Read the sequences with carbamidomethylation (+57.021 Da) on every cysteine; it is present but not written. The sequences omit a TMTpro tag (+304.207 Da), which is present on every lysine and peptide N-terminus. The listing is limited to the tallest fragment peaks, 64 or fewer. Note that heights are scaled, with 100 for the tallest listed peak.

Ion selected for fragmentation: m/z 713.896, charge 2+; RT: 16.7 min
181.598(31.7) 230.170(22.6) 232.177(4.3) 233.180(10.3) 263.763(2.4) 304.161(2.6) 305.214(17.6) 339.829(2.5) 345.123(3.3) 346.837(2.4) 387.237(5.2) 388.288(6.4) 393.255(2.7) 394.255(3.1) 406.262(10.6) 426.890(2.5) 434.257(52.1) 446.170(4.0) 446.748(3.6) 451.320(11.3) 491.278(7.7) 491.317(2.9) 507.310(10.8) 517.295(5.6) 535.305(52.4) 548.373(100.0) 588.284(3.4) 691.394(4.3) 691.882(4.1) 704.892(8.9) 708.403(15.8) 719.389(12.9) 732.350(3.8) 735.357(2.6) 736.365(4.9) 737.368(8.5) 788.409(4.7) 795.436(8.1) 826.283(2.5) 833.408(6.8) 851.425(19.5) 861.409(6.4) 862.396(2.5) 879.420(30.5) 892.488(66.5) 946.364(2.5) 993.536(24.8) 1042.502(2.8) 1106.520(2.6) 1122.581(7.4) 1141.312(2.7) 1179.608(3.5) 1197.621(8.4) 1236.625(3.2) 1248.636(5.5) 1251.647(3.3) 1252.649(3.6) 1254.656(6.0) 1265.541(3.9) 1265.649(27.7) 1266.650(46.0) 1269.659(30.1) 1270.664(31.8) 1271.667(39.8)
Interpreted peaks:
- y2, 548.37
- y5, 892.49
- b2, 535.31
- b1, 434.26
- b5, 879.42
- y6, 993.54
- a5, 851.43
- tag ion, 305.21
- y3, 708.40
- b4, 719.39
- y1, 451.32
- a2, 507.31
- a1, 406.26
- precursor-H2O++, 704.89
- y4, 795.44
- b5-H2O, 861.41
- b2-H2O, 517.30
- a4, 691.39
- internal TPSC, 446.17
- y5++, 446.75
- internal PSC, 345.12
Assignment: ETPSCPK (0.99)
Modifications: only the fixed ones | Calculated monoisotopic mass: 1425.7783 Da | Intensity explained: 55% | Bonds covered: 6 of 6 | Protein's organism: Mus musculus | Neutral mass: 1425.777 Da | Order not fixed by the main ion series: none

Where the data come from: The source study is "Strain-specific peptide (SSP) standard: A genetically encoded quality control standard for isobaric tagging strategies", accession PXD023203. The sample was prepared from Mus musculus. Conditions of this sample: material: liver; mixed channels: liver from 8 mouse strains (129S1/SvImJ, A/J, C57BL/6J, CAST/EiJ, NOD/ShiLtJ, NZO/HlLtJ, PWK/PhJ, WSB/EiJ). The enzyme used for digestion was trypsin. The measurements used Orbitrap Eclipse as the mass spectrometer and HCD for fragmentation.